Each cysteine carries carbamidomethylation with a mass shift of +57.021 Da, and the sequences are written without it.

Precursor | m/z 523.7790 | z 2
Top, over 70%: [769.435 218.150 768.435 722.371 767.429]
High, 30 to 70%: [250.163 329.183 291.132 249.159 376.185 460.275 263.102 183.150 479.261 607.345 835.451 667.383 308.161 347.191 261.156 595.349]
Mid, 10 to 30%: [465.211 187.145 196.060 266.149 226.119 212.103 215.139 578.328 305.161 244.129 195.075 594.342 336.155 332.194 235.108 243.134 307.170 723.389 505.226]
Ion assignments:
| m/z | ion |
|---|---|
| 218.15 | y2 |
| 347.19 | y3 |
| 460.28 | y4 |
| 607.35 | y5 |
| 722.37 | y6 |
| 835.45 | y7 |
| 212.10 | b2 |
| 329.18 | y3-H2O |
| 195.08 | b2-NH3 |
| 308.16 | b3-NH3 |
| 376.19 | int(IDF) |
| 505.23 | int(DFLE) |
Proposed peptide: NPIDFLEAK (very high)
Molecular formula: C48H75N11O15
Theoretical neutral mass: 1045.5444 Da
Precursor error: -0.9 ppm
Intensity explained: 37%
Bond coverage: 6 of 8
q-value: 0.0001
Order taken from the database: N1-P2, A8-K9
Likely co-fragmented peptide: AATLLVFANK/2 at m/z 524.31, with b3 244.13, y2 261.16, y3 332.19, y4 479.26, y5 578.33

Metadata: The sample was digested using trypsin. Instrument = Q Exactive; fragmentation = HCD.